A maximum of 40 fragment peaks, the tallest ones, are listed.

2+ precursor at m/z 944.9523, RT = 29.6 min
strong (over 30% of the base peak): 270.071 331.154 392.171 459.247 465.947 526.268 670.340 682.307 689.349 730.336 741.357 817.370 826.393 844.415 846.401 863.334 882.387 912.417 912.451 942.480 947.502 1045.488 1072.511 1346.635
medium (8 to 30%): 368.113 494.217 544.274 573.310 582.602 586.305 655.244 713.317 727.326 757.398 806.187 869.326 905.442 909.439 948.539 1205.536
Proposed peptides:
1) TLQSNSNVVEPM(+15.99)NHFR - very likely
Formula: C79H125N25O27S; Intensity explained: 33%; Cleavages seen: 5 of 15; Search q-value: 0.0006; Residues whose order the peaks leave open: T1-S4, S6-V8, V9-E10, P11-N13, H14-R16
Explained peaks: 459.247: y3, 526.268: b5-H2O, 544.274: b5, 727.326: b7-H2O, 730.336: y12^2, 817.370: y6, 826.393: b8-H2O, 844.415: b8, 1045.488: y8, 1072.511: b10

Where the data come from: The sample was taken from Arabidopsis thaliana. Experimental condition: extract: IgG bead affinity purification, in-gel tryptic digest. Enzymatic digestion was performed using trypsin. The spectra were recorded on maXis.